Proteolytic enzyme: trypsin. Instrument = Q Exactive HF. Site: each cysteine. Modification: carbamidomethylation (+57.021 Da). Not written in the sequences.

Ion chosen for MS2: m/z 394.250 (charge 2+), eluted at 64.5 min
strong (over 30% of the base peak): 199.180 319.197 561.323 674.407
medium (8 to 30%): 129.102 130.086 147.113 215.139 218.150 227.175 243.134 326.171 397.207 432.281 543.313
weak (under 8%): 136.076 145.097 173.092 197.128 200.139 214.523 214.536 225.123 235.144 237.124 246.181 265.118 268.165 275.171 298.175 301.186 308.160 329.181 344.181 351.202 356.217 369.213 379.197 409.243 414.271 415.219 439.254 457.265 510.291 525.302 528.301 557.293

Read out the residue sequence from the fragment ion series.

The precursor sits at m/z 394.250 with charge 2+, so the neutral mass is 786.485 Da.

y series (read from the C-terminus; start 19.018, water plus a proton):
y1 147.113: +128.095 = K
y2 218.150: +71.037 = A
y3 319.197: +101.047 = T
y4 432.281: +113.084 = L/I
y5 561.323: +129.042 = E
y6 674.407: +113.084 = L/I
Whole peptide (MH+) minus the last y ion: 113.09 = L/I

From the N-terminus, the b series, with one proton (1.007) as its origin:
b2 227.175: +226.168 = perhaps L/I + L/I
b3 356.217: +129.042 = E

Answer: the peptide is LIELTAK, with calculated mass 786.485 Da. Note that the steps do not separate L from I.

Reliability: very high
Peak identities: y1-H2O at 129.102, y1-NH3 at 130.086, internal TA-CO at 145.097, y1 at 147.113, internal TA at 173.092, internal LT-H2O at 197.128, a2 at 199.180, y2-H2O at 200.139, internal LT at 215.139, y2 at 218.150, internal IE-H2O at 225.123, b2 at 227.175, internal IE at 243.134, y3-H2O at 301.186, y3 at 319.197, internal ELT-H2O at 326.171, internal ELT at 344.181, b3 at 356.217, y4-H2O at 414.271, internal ELTA at 415.219, y4 at 432.281, internal IELT at 457.265, y5-H2O at 543.313, y5 at 561.323, y6 at 674.407